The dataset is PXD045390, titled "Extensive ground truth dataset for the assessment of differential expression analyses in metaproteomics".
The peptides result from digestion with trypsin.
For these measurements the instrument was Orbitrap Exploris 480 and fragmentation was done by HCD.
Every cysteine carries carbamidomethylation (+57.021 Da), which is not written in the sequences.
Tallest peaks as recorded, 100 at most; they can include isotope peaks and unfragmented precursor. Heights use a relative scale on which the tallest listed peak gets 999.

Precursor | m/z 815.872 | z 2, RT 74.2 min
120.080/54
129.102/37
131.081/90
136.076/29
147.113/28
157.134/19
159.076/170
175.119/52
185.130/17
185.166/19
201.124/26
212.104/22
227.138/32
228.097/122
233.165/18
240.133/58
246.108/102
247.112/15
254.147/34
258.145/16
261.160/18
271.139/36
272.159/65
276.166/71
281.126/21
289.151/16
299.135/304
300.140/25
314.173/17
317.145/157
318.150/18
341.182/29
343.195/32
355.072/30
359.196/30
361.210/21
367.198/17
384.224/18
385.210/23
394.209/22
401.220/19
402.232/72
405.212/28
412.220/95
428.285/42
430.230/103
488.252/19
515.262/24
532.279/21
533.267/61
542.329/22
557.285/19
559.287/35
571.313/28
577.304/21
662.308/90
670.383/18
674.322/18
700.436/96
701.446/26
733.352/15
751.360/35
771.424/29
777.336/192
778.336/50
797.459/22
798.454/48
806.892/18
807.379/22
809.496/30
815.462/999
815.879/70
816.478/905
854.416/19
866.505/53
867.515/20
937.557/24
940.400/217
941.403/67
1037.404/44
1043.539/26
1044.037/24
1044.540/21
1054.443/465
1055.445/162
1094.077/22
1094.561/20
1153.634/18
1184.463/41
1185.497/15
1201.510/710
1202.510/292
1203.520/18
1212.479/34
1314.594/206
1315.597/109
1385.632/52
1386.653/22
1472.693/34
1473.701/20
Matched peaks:
* 1201.510 = y9+
* 1054.443 = y8+
* 299.135 = b4-H2O+
* 1202.510 = y9+ M+1
* 940.400 = y7+
* 1314.594 = y10+
* 777.336 = y6+
* 159.076 = b2+
* 1055.445 = y8+ M+1
* 317.145 = b4+
* 228.097 = b3-H2O+
* 1315.597 = y10+ M+1
* 430.230 = b5+
* 246.108 = b3+
* 412.220 = b5-H2O+
* 131.081 = a2+
* 662.308 = y5+
* 402.232 = a5+
* 276.166 = y2+
* 941.403 = y7+ M+1
* 272.159 = int SAL
* 533.267 = y4+
* 120.080 = immonium F
* 1385.632 = y11+
* 175.119 = y1+
* 778.336 = y6+ M+1
* 559.287 = b6-H2O+
* 254.147 = int SAL-H2O
* 343.195 = int ASAL
* 136.076 = immonium Y
* 405.212 = y3+
* 300.140 = b4-H2O+ M+1
* 515.262 = y4-H2O+
* 157.134 = int AL-CO
* 233.165 = int LF-CO
* 1203.520 = y9+ M+2
* 318.150 = b4+ M+1
* 261.160 = int LF
* 185.130 = int AL
* 289.151 = a4+
* 247.112 = b3+ M+1
Leading candidate: SASALFNYDEQETR (confidence 99%)
PTMs: none | Bonds covered: 12 of 13 | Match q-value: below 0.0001 | Measured neutral mass: 1629.729 Da | Order not shown by the fragments: S1-A2